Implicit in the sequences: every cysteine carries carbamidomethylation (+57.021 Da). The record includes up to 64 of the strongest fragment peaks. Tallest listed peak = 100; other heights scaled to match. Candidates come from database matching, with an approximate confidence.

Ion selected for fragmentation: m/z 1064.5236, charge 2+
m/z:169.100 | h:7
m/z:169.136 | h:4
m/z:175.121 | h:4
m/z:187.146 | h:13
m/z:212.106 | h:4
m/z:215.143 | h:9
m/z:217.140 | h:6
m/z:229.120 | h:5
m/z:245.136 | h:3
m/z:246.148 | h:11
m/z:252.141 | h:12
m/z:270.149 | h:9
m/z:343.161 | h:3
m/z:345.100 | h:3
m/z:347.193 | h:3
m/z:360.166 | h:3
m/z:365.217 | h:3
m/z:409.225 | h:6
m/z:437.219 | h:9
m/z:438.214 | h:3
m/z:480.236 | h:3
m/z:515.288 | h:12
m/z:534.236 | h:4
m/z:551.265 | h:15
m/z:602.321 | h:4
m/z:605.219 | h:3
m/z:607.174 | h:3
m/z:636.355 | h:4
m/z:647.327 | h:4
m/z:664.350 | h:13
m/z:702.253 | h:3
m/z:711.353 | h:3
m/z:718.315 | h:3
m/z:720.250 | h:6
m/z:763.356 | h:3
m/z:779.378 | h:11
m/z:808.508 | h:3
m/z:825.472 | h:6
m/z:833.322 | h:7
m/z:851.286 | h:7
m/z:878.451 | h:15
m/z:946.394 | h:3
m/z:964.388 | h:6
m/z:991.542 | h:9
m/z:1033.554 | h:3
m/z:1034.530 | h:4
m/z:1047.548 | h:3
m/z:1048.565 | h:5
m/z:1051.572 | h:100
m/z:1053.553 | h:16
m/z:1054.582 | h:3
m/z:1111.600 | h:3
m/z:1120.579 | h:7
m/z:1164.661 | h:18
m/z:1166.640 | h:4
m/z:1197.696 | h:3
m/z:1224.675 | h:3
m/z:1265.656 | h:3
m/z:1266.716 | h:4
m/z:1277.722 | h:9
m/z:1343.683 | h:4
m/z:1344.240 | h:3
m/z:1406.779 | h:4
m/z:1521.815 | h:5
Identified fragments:
175.12 → y1
217.14 → a2
245.14 → b2
360.17 → b3
825.47 → y6
851.29 → b7
946.39 → b8-18
964.39 → b8
1033.55 → y8-18
1034.53 → y8-17
1051.57 → y8
1164.66 → y9
1277.72 → y10
1406.78 → y11
1521.82 → y12
Assignment: IMDSCDELIPEYLNFIR, probability 99%
Molecular formula: C94H146N22O30S2
Theoretical neutral mass: 2127.0017 Da
Precursor error: +14.6 ppm
Matched intensity: 38%
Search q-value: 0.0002
From protein: Heat shock protein HSP 90-beta (HSP90AB1, P08238)
Neutral mass: 2127.033 Da
Residues whose order the peaks leave open: I1-M2, S4-C5, P10-E11, Y12-I16

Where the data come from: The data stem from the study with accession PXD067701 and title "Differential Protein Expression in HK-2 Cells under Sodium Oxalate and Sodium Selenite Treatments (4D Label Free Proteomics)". The material is from Homo sapiens. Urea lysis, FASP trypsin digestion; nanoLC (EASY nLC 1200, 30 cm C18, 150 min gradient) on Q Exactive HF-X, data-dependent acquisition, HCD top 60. The sample: strain: HK-2; material: cells. Cleaved with trypsin. Ions fragmented via HCD.